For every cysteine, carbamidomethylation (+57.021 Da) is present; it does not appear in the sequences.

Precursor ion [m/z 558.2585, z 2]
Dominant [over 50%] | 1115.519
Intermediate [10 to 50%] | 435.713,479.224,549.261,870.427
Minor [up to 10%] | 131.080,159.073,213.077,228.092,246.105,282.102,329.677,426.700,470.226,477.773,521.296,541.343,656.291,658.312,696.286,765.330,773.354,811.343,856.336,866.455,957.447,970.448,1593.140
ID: SASPDHTCIK
Estimated confidence: very strong
Residues the ladder does not order: S1-A2, I9-K10
Assigned peaks:
  131.080 a2
  159.073 b2
  228.092 b3-H2O
  246.105 b3
  329.677 y5²⁺
  426.700 y7-H2O²⁺
  435.713 y7²⁺
  470.226 y8-H2O²⁺
  479.224 y8²⁺
  521.296 y4
  549.261 prec-H2O²⁺
  658.312 y5
  696.286 b7
  773.354 y6
  856.336 b8
  870.427 y7
  957.447 y8
  1115.519 prec

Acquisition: The peptides come from proteins digested with trypsin.